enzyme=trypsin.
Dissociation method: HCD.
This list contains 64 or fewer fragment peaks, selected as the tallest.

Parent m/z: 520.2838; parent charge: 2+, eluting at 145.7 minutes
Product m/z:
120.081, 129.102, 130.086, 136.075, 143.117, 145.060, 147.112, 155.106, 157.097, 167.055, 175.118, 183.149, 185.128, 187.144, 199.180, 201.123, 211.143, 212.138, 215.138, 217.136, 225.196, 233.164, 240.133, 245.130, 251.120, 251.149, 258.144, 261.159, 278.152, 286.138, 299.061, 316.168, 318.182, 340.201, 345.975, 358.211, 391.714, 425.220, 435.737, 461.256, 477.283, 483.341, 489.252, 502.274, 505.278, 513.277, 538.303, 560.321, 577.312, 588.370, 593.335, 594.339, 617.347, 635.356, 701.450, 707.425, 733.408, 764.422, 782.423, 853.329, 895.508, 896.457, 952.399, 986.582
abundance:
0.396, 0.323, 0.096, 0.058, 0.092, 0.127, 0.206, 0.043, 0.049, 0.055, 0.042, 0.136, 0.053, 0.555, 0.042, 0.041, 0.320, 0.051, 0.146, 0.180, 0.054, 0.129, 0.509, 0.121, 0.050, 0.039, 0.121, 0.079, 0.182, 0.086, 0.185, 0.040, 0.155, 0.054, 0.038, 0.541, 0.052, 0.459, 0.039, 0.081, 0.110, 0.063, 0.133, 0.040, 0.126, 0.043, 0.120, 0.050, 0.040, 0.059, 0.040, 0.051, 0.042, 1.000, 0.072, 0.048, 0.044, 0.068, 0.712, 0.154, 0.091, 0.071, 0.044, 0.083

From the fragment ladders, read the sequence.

Neutral precursor mass: 1038.553 Da, from m/z 520.2838 at charge 2+.

y ladder (C-terminus first), start = water + proton (19.018):
y1 147.112: +128.094 = K
y2 278.152: +131.040 = M
y3 425.220: +147.068 = F
y4 538.303: +113.083 = L/I
y5 635.356: +97.053 = P
y6 782.423: +147.067 = F
y7 895.508: +113.085 = L/I
Going from the last y ion to the whole peptide (MH+): 144.05 = possibly G + S (order not shown)

Take a proton (1.007) as the start and read the b series from the N-terminus:
b ion 145.060: +144.053 = possibly G + S (order not shown)
b ion 258.144: +113.084 = L/I

These singly charged ions give only part of the sequence: <gap 144.053>LFPLFMK. Each L may be isoleucine.

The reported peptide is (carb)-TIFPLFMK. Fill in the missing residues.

(carb)-T accounts for the 144.053 gap (calc. 144.053).
Calculated mass 1038.557 Da; observed 1038.553 Da.

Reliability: 99%
What each peak is:
| m/z | ion |
|---|---|
| 120.08 | imm. F |
| 129.10 | y1-H2O |
| 130.09 | y1-NH3 |
| 145.06 | b1 |
| 147.11 | y1 |
| 183.15 | PL-CO internal |
| 211.14 | PL internal |
| 233.16 | IF-CO internal |
| 240.13 | b2-H2O |
| 245.13 | FP internal |
| 258.14 | b2 |
| 261.16 | IF internal |
| 278.15 | y2 |
| 318.18 | y5^2 |
| 358.21 | IFP internal |
| 391.71 | y6^2 |
| 425.22 | y3 |
| 489.25 | PLFM internal |
| 505.28 | FPLF internal |
| 538.30 | y4 |
| 635.36 | y5 |
| 782.42 | y6 |
| 895.51 | y7 |